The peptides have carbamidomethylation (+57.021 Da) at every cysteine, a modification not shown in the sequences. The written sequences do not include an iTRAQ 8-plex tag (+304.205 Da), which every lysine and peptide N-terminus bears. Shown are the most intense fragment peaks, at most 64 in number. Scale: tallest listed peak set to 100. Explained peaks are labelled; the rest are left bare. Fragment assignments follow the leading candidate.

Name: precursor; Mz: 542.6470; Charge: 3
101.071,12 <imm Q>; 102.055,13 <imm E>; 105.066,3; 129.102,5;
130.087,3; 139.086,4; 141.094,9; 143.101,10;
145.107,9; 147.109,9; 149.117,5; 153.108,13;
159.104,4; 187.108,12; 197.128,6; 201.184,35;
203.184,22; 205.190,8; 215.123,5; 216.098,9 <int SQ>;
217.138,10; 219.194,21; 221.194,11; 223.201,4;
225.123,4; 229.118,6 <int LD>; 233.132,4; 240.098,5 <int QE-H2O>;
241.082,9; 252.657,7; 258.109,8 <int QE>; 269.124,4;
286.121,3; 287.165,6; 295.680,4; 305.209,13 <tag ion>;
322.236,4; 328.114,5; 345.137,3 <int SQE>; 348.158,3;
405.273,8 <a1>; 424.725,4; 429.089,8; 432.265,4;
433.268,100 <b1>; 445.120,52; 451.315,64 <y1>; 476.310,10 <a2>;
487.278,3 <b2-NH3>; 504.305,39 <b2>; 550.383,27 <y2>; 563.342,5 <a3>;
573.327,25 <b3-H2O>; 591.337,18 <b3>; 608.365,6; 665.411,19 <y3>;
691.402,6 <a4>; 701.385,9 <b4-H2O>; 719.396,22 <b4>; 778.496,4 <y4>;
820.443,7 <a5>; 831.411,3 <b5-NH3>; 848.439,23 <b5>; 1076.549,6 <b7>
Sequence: QASQELDVK (prob. 0.99)
Mods: only the fixed ones
Calculated monoisotopic mass: 1624.9246 Da
Share of listed intensity explained: 58%
Bonds covered: 8 of 8
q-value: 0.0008
Protein: Transcriptional regulator ATRX (Atrx, A0A8I6GFB1)

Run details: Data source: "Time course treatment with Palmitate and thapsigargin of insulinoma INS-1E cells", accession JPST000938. The sample was obtained from Rattus rattus. Experimental condition: material: INS-1E insulinoma cells; strain: INS-1E. Peptides were generated by digestion with trypsin. For these measurements the instrument was LTQ Orbitrap Velos and fragmentation was done by HCD.